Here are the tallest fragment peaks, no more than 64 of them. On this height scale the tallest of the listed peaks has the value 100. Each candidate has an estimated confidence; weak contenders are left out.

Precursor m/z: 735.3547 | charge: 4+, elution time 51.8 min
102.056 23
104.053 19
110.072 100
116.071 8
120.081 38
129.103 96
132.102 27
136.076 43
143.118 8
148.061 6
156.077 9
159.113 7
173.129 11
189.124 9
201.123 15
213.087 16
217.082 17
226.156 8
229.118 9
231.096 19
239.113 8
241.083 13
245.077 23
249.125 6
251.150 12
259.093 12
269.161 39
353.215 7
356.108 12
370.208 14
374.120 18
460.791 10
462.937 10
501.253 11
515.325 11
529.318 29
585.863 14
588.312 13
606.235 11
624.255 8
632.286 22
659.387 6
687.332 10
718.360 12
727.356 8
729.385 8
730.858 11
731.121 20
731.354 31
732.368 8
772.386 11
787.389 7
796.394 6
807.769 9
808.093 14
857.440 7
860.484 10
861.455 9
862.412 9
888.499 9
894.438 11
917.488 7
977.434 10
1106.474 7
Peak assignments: a1+ (102.056); imm M (104.053); imm H (110.072); y1+ (132.102); imm Y (136.076); int(DI-CO) (201.123); int(ED-CO) (217.082); int(PK) (226.156); int(DI) (229.118); a2+ (231.096); int(TH) (239.113); b2-H2O+ (241.083); int(ED) (245.077); y2-H2O+ (251.150); b2+ (259.093); y2+ (269.161); b3-H2O+ (356.108); y3+ (370.208); b3+ (374.120); y4+ (501.253); b5+ (624.255); y5+ (632.286); precursor-H2O++++ (730.858); y6+ (731.354); y19+++ (772.386); b13++ (796.394); y7+ (862.412); y8+ (977.434); y9+ (1106.474)
Possible peptides:
1) EEDIHPRNPPKYDKIEDMVMMTHL: 99%
Mods: none | Calculated mass: 2937.3823 Da | Precursor mass error: +2.5 ppm | Cleavages seen: 13 of 23 | Measured neutral mass: 2937.390 Da

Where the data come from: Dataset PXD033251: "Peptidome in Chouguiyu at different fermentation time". The sample under study is from Siniperca chuatsi. The sample: material: fermented fish (Chouguiyu); treatment: spontaneous fermentation; time: 8 days fermentation; extract: peptide extract (0.01 M HCl, ethanol deproteinised). Protease: none. Fragmentation was carried out by HCD, with Q Exactive HF as the instrument.